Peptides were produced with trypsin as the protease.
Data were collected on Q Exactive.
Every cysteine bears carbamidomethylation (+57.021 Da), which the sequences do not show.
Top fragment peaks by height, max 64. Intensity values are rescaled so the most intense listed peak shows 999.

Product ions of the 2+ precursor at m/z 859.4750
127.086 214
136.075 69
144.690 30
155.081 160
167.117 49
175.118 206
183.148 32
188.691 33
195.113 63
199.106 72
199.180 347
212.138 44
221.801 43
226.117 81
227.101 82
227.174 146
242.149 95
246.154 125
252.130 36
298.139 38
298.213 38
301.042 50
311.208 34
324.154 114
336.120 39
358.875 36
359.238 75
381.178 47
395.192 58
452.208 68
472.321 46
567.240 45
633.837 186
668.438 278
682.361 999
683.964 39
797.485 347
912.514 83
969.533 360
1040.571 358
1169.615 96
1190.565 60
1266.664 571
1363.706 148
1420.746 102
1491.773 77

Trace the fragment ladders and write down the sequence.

Taking the precursor at m/z 859.4750 with its charge of 2+, we get a neutral mass of 1716.935 Da.

Take water plus a proton (19.018) as the start and read the y series from the C-terminus:
y1 175.118: +156.100 = R
y2 246.154: +71.036 = A
y3 359.238: +113.084 = L/I
y4 472.321: +113.083 = L/I
y6 668.438: +196.117 = possibly P + V
y7 797.485: +129.047 = E
y8 912.514: +115.029 = D
y9 969.533: +57.019 = G
y10 1040.571: +71.038 = A
y11 1169.615: +129.044 = E
y12 1266.664: +97.049 = P
y13 1363.706: +97.042 = P
y14 1420.746: +57.040 = G
y15 1491.773: +71.027 = A
What is left from the last y ion to MH+: 226.17 = possibly L/I + L/I

b series, read from the N-terminus, starting from a proton (1.007):
b2 227.174: +226.167 = possibly L/I + L/I
b3 298.213: +71.039 = A

These steps get as far as <226.167>AGPPEAGDE<196.117>LLAR, leaving the gaps open. L stands for leucine or isoleucine, which have the same mass.

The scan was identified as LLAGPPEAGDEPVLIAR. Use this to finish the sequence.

226.167 Da is LL, whose residues add up to 226.168.
196.117 Da is PV, whose residues add up to 196.121.
Calculated mass 1716.941 Da; observed 1716.935 Da.

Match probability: 0.99
Labelled peaks: GP-CO internal (127.086), GP internal (155.081), PP-CO internal (167.117), y1 (175.118), PP internal (195.113), PE-CO internal (199.106), a2 (199.180), AGP internal (226.117), PE internal (227.101), b2 (227.174), LAG internal (242.149), y2 (246.154), PEA internal (298.139), b3 (298.213), PPE internal (324.154), y3 (359.238), GPPE internal (381.178), PPEA internal (395.192), PPEAG internal (452.208), y4 (472.321), PPEAGD internal (567.240), y12 2+ (633.837), y6 (668.438), y13 2+ (682.361), y7 (797.485), y8 (912.514), y9 (969.533), y10 (1040.571), y11 (1169.615), y12 (1266.664), y13 (1363.706), y14 (1420.746), y15 (1491.773)